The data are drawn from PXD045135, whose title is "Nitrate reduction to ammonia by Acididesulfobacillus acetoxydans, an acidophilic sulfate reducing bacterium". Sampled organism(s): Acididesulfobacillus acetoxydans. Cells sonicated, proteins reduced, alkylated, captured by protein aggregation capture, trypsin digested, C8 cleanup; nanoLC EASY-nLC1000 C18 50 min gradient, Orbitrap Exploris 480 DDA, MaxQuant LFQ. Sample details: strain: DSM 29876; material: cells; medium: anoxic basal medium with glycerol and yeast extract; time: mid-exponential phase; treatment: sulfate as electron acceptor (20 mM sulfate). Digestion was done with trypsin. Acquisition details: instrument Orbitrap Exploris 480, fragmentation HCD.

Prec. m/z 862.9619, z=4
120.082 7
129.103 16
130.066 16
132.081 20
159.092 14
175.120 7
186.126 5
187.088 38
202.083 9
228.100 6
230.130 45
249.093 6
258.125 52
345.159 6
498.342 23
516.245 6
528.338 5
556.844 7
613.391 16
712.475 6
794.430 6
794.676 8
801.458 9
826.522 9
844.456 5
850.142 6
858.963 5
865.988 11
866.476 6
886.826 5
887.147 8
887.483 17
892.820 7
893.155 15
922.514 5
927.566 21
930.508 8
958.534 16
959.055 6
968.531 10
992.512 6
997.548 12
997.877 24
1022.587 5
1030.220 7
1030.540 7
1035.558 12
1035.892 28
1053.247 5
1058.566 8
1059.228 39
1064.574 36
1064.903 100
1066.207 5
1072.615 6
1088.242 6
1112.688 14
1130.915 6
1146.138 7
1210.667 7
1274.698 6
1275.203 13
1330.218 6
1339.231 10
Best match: AWSNSNLQQEFTKAIENFDIGKTNTIPLIR [near certain, 99%]
Modifications: none
Chemical formula: C154H242N42O48
Error: +11.5 ppm
Cleavages seen: 21 of 29
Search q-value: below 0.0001
Protein: Uncharacterized protein (DEACI_0572, A0A8S0VVP9)
Position in protein: 127-156
Taxon: Acididesulfobacillus acetoxydans
Precursor neutral mass: 3447.818 Da
Order taken from the database: A1-W2, T12-A14, N17-D19, T25-I26, P27-I29
Fragment assignments: 120.082 (imm(F)); 159.092 (imm(W)); 175.120 (y1); 186.126 (int. GK); 202.083 (int. SN); 230.130 (a2); 258.125 (b2); 345.159 (b3); 498.342 (y4); 528.338 (y9^2+); 556.844 (y10^2+); 613.391 (y11^2+); 712.475 (y6); 801.458 (y14^2+); 826.522 (y7); 850.142 (y22^3+); 865.988 (y15^2+); 892.820 (y23^3+); 893.155 (y23^3+ isotope); 922.514 (y16^2+); 927.566 (y8); 930.508 (y24^3+); 968.531 (y25^3+); 997.548 (y26^3+); 997.877 (y26^3+ isotope); 1035.558 (y27^3+); 1035.892 (y27^3+ isotope); 1064.574 (y28^3+); 1064.903 (y28^3+ isotope); 1072.615 (y19^2+); 1112.688 (y10); 1146.138 (y20^2+); 1210.667 (y21^2+); 1274.698 (y22^2+); 1275.203 (y22^2+ isotope); 1330.218 (y23-NH3^2+)